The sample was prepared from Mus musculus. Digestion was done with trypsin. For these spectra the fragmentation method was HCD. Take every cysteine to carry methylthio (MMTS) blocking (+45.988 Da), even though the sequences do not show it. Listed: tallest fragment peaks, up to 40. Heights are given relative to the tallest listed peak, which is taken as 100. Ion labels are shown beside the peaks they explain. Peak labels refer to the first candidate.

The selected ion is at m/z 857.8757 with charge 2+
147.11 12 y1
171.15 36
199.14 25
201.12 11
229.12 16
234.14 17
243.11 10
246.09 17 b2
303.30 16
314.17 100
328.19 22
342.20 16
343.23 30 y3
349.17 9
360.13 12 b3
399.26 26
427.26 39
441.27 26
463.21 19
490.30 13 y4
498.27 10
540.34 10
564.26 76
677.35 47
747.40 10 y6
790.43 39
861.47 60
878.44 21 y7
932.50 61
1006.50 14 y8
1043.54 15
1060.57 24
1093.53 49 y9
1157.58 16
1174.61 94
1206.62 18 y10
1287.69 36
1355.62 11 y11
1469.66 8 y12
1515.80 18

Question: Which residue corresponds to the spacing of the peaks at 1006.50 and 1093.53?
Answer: Here the gap is 87.03, a match for serine (S) with its residue mass of 87.03.

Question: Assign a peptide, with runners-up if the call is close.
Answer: MNNCLSQMEQFPVK
Estimated confidence: 99%
Other candidates: none
Probable second peptide in the scan: VVDLLNQAALITNDSK (2+, m/z 857.47): 199.14 is b2, 234.14 is y2, 314.17 is b3, 349.17 is y3, 427.26 is b4, 463.21 is y4, 540.34 is b5, 564.26 is y5, 677.35 is y6, 790.43 is y7, 861.47 is y8, 932.50 is y9, 1060.57 is y10, 1174.61 is y11, 1287.69 is y12, 1515.80 is y14